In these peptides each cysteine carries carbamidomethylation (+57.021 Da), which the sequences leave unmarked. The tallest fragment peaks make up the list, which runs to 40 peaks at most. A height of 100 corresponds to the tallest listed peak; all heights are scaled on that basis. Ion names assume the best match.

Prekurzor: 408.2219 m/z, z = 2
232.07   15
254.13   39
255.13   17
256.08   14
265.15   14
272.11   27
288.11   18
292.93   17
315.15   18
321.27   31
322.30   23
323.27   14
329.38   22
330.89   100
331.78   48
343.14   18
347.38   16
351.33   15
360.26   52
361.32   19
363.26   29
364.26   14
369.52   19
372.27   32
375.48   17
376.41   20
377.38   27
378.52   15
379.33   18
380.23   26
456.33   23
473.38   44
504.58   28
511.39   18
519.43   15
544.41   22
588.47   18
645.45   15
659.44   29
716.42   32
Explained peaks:
232.07 → y2 +GR
360.26 → y3 +Q
473.38 → y4 +L
544.41 → y5 +A
659.44 → y6 +D
716.42 → y7 +G
272.11 → b3 +VGD
456.33 → b5 +AL
254.13 → b3-H2O
Match: VGDALQGR
How sure: confident
Elemental formula: C33H58N12O12
Error: -0.6 ppm
Share of listed intensity explained: 28%
Protein match: Short-chain dehydrogenase (TCDM_02281, V5BS47)
Protein positions: 106-113
Precursor neutral mass: 814.429 Da

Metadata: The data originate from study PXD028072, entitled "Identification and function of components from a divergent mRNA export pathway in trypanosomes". The sample is from Trypanosoma cruzi Dm28c. Recorded for this sample: strain: Dm28c; treatment: pull-down bait TceIF4AIII. Proteins were cut into peptides with trypsin. Note that the instrument was LTQ Orbitrap XL ETD. Expect fragment mass errors of up to 0.5 m/z.